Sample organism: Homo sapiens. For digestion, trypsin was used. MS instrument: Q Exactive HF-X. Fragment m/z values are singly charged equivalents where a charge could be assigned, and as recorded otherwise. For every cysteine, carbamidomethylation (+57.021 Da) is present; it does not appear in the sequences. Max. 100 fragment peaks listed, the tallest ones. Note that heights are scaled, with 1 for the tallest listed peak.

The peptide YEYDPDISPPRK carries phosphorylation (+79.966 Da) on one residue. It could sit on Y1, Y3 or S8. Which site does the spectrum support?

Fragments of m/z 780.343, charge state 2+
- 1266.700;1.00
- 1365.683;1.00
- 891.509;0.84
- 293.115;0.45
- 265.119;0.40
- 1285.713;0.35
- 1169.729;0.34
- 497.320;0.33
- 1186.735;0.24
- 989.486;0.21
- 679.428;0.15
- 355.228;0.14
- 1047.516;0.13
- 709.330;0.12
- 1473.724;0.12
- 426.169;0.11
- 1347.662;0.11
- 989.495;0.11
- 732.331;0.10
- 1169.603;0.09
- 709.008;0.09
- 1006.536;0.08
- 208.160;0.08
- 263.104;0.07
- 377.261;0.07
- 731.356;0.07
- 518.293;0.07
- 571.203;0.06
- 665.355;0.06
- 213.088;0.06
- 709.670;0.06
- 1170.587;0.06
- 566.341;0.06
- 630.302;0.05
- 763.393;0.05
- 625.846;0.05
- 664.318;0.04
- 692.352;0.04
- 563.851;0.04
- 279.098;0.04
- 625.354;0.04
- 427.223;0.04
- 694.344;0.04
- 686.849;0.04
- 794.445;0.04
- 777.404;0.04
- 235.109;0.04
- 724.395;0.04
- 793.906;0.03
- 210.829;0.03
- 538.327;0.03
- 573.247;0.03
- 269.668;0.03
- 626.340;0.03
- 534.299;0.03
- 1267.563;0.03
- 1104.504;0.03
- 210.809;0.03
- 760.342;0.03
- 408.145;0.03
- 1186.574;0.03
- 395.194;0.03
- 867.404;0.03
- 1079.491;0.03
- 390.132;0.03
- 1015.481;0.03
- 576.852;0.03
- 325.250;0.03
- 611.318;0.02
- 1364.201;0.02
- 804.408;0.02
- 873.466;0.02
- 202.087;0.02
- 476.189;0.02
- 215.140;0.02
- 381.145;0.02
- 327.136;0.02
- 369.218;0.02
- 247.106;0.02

Position of the modification: S8. Written out: YEYDPDIS(ph)PPRK. b4 at 571.203, y5 at 664.318 and y8 at 989.486 will fit S8 but will not fit Y3. b2 at 293.115, b4 at 571.203 and y8 at 989.486 will fit S8 but will not fit Y1.

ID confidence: high
Fragment matches: 265.119 -> a2, 293.115 -> b2, 497.320 -> y4, 566.341 -> y5-H3PO4, 571.203 -> b4, 664.318 -> y5, 679.428 -> y6-H3PO4, 731.356 -> prec-H3PO4^2, 777.404 -> y6, 794.445 -> y7-H3PO4, 891.509 -> y8-H3PO4, 989.486 -> y8, 1006.536 -> y9-H3PO4, 1104.504 -> y9, 1169.603 -> y10-H3PO4, 1267.563 -> y10